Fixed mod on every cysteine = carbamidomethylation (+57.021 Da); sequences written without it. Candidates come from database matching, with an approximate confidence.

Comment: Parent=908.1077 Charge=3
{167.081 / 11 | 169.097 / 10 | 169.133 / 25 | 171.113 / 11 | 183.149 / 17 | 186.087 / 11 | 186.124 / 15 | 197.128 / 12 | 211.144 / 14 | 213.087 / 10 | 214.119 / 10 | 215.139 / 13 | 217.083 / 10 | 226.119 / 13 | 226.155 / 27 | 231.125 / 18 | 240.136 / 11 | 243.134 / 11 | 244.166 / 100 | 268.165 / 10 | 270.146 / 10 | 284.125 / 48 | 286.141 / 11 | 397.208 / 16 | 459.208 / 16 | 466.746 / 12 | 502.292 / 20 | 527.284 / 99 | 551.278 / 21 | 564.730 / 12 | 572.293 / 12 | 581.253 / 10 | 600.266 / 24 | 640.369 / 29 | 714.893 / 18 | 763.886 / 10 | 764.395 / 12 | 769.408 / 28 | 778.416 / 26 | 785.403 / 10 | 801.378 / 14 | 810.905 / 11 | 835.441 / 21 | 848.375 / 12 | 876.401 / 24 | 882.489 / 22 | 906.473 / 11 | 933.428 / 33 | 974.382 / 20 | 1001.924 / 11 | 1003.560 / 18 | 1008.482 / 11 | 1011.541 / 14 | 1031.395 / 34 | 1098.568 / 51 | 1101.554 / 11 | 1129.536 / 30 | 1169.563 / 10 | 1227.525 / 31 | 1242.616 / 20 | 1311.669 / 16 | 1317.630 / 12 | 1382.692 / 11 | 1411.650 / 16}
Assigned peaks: y2 at 244.17, y5 at 527.28, y6 at 640.37, y7 at 769.41, y8 at 882.49, y9 at 1011.54, y10 at 1098.57, y12 at 1311.67, b8 at 974.38, b9 at 1031.40, b10 2+ at 564.73, b11 at 1227.53, b13 at 1411.65, y2-H2O at 226.16, b8-H3PO4 at 876.40, b9-H3PO4 at 933.43, b11-H3PO4 at 1129.54, b12-H3PO4 at 1242.62, b15-H3PO4 2+ at 763.89, internal-PA at 169.10, internal-PV-CO at 169.13, internal-LP-CO at 183.15, internal-AN at 186.09, internal-NV-CO at 186.12, internal-PV at 197.13, internal-LP at 211.14, internal-DP at 213.09, internal-NV at 214.12, internal-EL-CO at 215.14, internal-SE at 217.08, internal-EL at 243.13, internal-EGP at 284.13, internal-LPAD at 397.21, internal-SELE at 459.21, b15-H3PO4 2+ M+1 at 764.40
Top candidate: IARLS(+79.97)S(+79.97)GEGPVLANVSELELPADPK [almost certain]
Modifications: phosphorylation on S5 and phosphorylation on S6; Elemental formula: C112H190N30O44P2; Calculated mass: 2721.3027 Da; Intensity explained: 68%; Cleavages seen: 12 of 24; Order not fixed by the main ion series: I1-E8, L12-A13, N14-V15, P21-D23, P24-K25

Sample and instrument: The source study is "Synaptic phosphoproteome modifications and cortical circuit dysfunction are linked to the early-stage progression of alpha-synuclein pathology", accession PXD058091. Sampled organism(s): Mus musculus. Sample details: strain: C57; material: sensorimotor cortex homogenate; treatment: monomeric alpha-synuclein (control); time: 3 months post-injection; extract: phosphopeptide enrichment (PolyMAC). The protease here was trypsin. For these measurements the instrument was Orbitrap Fusion Lumos and fragmentation was done by HCD.